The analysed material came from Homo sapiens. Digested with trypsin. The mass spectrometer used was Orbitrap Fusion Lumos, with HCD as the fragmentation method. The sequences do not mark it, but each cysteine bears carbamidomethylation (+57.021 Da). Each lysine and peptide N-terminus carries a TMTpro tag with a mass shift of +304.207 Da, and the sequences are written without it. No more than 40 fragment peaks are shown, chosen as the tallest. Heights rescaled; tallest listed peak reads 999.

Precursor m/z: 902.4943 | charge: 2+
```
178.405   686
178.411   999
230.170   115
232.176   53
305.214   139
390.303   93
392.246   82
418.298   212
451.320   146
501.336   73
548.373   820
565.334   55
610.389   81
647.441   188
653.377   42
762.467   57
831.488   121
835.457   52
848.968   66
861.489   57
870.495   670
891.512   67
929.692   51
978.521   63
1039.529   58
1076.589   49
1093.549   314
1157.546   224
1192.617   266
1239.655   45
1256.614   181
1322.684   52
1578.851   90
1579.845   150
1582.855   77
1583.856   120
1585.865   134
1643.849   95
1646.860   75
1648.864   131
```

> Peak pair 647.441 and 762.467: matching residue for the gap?
A gap of 115.026 fits aspartate (D), residue mass 115.027.

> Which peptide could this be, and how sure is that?
LM[Oxidation]YGQEDVPK
Confidence: 99%

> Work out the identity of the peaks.
- 305.21: tag ion
- 390.30: a1
- 418.30: b1
- 451.32: y1
- 501.34: b2-CH4SO
- 548.37: y2
- 565.33: b2
- 647.44: y3
- 762.47: y4
- 870.50: precursor-CH4SO++
- 891.51: y5
- 978.52: b6-CH4SO
- 1076.59: y7
- 1093.55: b7-CH4SO
- 1157.55: b7
- 1192.62: b8-CH4SO
- 1239.66: y8
- 1256.61: b8
- 1322.68: y9-CH4SO